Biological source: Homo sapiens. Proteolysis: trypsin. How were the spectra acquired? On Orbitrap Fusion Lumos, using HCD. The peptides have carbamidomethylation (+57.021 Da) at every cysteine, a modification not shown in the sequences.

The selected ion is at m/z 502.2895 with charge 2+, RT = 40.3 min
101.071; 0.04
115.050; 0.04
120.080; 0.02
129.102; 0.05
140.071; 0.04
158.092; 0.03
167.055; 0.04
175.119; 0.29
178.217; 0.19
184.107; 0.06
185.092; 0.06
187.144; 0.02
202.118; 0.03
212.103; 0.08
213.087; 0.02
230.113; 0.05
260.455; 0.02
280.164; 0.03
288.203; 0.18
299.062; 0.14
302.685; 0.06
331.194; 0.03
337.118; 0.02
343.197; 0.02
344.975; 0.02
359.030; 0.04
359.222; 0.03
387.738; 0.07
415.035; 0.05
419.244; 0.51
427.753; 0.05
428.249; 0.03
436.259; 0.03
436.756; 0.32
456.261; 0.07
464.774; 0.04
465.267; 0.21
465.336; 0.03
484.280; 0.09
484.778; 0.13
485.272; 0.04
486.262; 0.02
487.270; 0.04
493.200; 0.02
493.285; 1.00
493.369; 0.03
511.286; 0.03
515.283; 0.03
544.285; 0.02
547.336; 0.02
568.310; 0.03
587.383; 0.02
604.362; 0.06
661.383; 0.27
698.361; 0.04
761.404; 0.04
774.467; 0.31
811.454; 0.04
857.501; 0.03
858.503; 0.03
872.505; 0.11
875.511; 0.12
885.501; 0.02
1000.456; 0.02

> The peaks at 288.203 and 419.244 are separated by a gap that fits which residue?
Spacing 131.041 -> methionine (M), residue mass 131.040.

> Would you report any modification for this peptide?
Yes, as follows: a diglycine remnant of ubiquitin on K4.

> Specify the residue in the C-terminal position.
R, arginine.

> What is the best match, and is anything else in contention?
{"QTLK[GG]MIR": 0.99}

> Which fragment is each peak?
{"175.119": "y1 +R", "288.203": "y2 +I", "419.244": "y3 +M", "661.383": "y4 +K[GG]", "331.194": "y4++", "774.467": "y5 +L", "387.738": "y5++", "875.511": "y6 +T", "230.113": "b2 +QT", "343.197": "b3 +L", "158.092": "y1-NH3", "857.501": "y6-H2O", "212.103": "b2-H2O", "213.087": "b2-NH3", "568.310": "b4-NH3", "698.361": "b5-H2O", "811.454": "b6-H2O", "101.071": "a1", "202.118": "a2", "493.285": "parent-H2O++", "487.270": "internal LK[GG]M", "858.503": "y6-H2O 13C"}

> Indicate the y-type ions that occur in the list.
y1, y2, y3, y4, y5 and y6.